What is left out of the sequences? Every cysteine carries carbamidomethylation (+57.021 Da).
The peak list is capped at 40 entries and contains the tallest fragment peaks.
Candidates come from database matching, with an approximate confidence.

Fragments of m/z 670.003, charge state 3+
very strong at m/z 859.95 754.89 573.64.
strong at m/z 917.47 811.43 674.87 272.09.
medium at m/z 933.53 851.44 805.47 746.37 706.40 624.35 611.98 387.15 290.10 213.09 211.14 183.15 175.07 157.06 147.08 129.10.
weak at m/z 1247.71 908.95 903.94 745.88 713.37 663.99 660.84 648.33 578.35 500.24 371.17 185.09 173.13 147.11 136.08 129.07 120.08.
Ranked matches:
#1 SSDPICTNSLQVQRQFK (confidence 99%)
Monoisotopic mass: 2006.9844 Da | Share of listed intensity explained: 95% | Bonds covered: 11 of 16 | Observed mass: 2006.987 Da
Peak annotations: imm F 120.08, y1-18 129.10, a2 147.08, y1 147.11, b2-18 157.06, b2 175.07, internal-PI-28 183.15, internal-DP-28 185.09, internal-PI 211.14, internal-DP 213.09, b3-18 272.09, b3 290.10, internal-PIC 371.17, b4 387.15, b5 500.24, y14^3 573.64, y4 578.35, y15^3 611.98, y10^2 624.35, precursor-18^3 663.99, y11^2 674.87, y5 706.40, y12-18^2 745.88, y12-17^2 746.37, y12^2 754.89, y6 805.47, y13^2 811.43, y14-17^2 851.44, y14^2 859.95, y15-17^2 908.95, y15^2 917.47, y7 933.53

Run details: The experiment used HCD for fragmentation. Source: synthetic peptides.